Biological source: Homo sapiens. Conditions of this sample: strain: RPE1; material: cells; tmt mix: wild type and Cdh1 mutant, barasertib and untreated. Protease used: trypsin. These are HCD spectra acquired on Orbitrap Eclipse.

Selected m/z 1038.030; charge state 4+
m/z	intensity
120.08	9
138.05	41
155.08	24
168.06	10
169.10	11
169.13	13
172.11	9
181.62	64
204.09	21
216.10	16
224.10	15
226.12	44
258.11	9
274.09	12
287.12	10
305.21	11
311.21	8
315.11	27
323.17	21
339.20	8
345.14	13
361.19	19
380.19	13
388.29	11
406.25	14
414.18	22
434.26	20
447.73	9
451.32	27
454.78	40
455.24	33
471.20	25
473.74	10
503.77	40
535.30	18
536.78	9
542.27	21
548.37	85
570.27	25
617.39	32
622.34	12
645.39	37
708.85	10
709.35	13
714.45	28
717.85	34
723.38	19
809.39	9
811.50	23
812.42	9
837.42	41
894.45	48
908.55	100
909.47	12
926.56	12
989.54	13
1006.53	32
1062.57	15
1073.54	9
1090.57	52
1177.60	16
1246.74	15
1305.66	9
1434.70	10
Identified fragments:
908.55 y6-H3PO4
548.37 y2
1090.57 b8
894.45 b6
226.12 GPA internal
837.42 b5
503.77 y6++
454.78 y6-H3PO4++
455.24 y5++
617.39 y3-H3PO4
1006.53 y6
714.45 y4-H3PO4
315.11 PGC[Carbamidomethyl] internal
451.32 y1
471.20 PGC[Carbamidomethyl]VG internal
570.27 PGC[Carbamidomethyl]VGV internal
155.08 GP internal
811.50 y5-H3PO4
414.18 PGC[Carbamidomethyl]V internal
434.26 b1
723.38 b4
535.30 b2
1177.60 b9
216.10 TN internal
1062.57 a8
1246.74 y10-H3PO4
406.25 y5-H3PO4++
345.14 SQE internal
622.34 b3
909.47 y5
169.10 PA internal
305.21 cleaved tag
1434.70 b11
120.08 imm F
1305.66 b10
1073.54 b8-NH3
258.11 QE internal
812.42 y4
339.20 PGAL internal
Peptide: [TMTpro]-ETSTNGPVSQEAFSVTGPAAPGC[Carbamidomethyl]VGVPGALPPPS[Phospho]PK[TMTpro]
Estimated confidence: 0.90
Formula: C167[13C]14H289N42[15N]4O60PS
Calculated mass: 4148.0787 Da
Bonds covered: 15 of 35
Protein match: E3 ubiquitin-protein ligase ZNF598 (ZNF598, Q86UK7)
Protein positions: 404-439
Protein's organism: Homo sapiens
Precursor neutral mass: 4148.091 Da
Order not fixed by the main ion series: P7-V8, A12-L30, P33-S34